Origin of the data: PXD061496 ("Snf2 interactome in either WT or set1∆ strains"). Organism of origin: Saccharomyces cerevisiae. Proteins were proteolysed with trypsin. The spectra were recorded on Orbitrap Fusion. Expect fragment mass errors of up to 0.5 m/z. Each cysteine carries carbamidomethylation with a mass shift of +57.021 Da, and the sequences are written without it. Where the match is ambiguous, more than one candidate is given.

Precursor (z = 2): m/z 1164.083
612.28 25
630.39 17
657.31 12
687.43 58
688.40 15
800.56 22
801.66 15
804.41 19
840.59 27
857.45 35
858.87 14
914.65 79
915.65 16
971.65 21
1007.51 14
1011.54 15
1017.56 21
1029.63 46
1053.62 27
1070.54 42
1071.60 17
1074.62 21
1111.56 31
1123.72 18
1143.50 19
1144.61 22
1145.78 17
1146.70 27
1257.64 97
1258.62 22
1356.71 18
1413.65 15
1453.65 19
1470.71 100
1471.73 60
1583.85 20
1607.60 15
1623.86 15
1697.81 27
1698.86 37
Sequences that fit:
1. SLNSNIN(deam)INVNNN(deam)NIGQQQVK	35%
2. SLNSN(deam)ININVNNN(deam)NIGQQQVK	25%
3. SLN(deam)SNININVNNN(deam)NIGQQQVK	20%
These differ only in where the modification sits.
Protein: SWI/SNF chromatin-remodeling complex subunit SWI1 (SWI1, P09547); Residues: 573-593
Peak assignments (first sequence):
- 612.28: b(6)-NH3
- 630.39: y(5)
- 687.43: y(6)
- 688.40: y(6) isotope
- 800.56: y(7)
- 857.45: b(8)
- 914.65: y(8)
- 915.65: y(8) isotope
- 971.65: b(9)
- 1011.54: y(9)-H2O
- 1029.63: y(9)
- 1053.62: b(10)-NH3
- 1070.54: b(10)
- 1071.60: b(10) isotope
- 1111.56: y(20)-H2O 2+
- 1143.50: y(10)
- 1257.64: y(11)
- 1258.62: y(11) isotope
- 1356.71: y(12)
- 1413.65: b(13)
- 1453.65: y(13)-NH3
- 1470.71: y(13)
- 1471.73: y(13) isotope
- 1583.85: y(14)
- 1623.86: b(15)-NH3
- 1697.81: b(16)
- 1698.86: y(15)